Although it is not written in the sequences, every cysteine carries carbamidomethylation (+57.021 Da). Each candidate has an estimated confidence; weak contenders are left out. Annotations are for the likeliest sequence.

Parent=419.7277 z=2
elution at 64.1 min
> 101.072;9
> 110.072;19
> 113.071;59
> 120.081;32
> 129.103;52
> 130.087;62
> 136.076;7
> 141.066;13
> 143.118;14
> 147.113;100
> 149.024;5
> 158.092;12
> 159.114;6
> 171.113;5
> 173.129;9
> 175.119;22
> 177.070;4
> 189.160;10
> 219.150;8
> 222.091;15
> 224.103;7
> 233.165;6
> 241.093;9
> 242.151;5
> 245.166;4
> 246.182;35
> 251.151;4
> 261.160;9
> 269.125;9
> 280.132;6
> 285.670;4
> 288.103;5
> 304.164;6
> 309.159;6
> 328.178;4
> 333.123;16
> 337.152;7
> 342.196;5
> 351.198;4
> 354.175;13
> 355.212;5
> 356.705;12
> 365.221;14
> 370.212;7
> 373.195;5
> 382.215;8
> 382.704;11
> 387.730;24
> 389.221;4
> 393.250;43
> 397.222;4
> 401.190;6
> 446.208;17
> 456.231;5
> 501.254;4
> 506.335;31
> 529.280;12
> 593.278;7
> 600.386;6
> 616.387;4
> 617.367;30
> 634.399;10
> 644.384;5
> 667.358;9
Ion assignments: 147.113 is y1; 246.182 is y2; 393.250 is y3; 506.335 is y4; 634.399 is y5; 333.123 is b3; 446.208 is b4; 593.278 is b5; 129.103 is y1-H2O; 130.087 is y1-NH3; 617.367 is y5-NH3; 382.704 is y6-NH3(2+); 141.066 is b2-CH4SO; 269.125 is b3-CH4SO; 529.280 is b5-CH4SO; 177.070 is a2; 387.730 is precursor-CH4SO(2+); 233.165 is int IF-CO; 242.151 is int QI; 261.160 is int IF; 389.221 is int QIF; 101.072 is imm(Q); 120.081 is imm(F)
Shortlist:
1. GM[Oxidation]QIFVK (prob. 99%)
PTMs: oxidation on M2
Chemical formula: C38H63N9O10S
Calculated monoisotopic mass: 837.4419 Da
Explained intensity: 60%
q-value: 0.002
Termini: one end was not made by the enzyme
Residues whose order the peaks leave open: G1-M2

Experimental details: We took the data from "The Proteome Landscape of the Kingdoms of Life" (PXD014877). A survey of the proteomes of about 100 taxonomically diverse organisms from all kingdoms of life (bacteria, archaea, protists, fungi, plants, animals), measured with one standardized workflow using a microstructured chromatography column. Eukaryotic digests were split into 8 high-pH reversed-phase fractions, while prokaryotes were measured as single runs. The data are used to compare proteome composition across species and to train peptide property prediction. Recorded for this sample: organism: Gallus gallus; fraction: high-pH fraction 7. The peptides come from proteins digested with trypsin. Spectra from Q Exactive, fragmentation method HCD.